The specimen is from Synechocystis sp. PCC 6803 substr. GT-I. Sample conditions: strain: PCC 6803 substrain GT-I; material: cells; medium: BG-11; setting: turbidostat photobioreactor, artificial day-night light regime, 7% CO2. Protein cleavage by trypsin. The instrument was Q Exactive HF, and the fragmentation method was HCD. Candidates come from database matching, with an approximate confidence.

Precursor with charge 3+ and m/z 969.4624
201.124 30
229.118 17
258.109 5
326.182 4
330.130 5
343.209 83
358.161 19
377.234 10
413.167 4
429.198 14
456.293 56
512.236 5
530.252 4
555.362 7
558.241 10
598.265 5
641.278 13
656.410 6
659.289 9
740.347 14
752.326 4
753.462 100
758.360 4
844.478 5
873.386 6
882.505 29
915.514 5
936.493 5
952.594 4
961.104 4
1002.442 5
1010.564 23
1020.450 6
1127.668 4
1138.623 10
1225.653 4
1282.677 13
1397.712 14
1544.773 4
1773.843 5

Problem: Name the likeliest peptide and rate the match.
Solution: DIEAETVDFIDNFDGSQQEPTVLPAR
ID confidence: 0.99

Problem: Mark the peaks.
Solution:
201.124: a2+
229.118: b2+
258.109: internal QE
326.182: y3-NH3+
330.130: internal EAE
343.209: y3+
358.161: b3+
377.234: y7++
429.198: b4+
456.293: y4+
555.362: y5+
558.241: b5+
641.278: b6-H2O+
656.410: y6+
659.289: b6+
740.347: b7-H2O+
753.462: y7+
758.360: b7+
873.386: b8+
882.505: y8+
1002.442: b9-H2O+
1010.564: y9+
1020.450: b9+
1138.623: y10+
1225.653: y11+
1282.677: y12+
1397.712: y13+
1544.773: y14+
1773.843: y16+

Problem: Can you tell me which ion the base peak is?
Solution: m/z 753.462 is identified as y7+, representing the last 7 residues (PTVLPAR), charge 1+.

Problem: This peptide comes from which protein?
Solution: DNA gyrase subunit A (gyrA, Q55738), residues 138 to 163.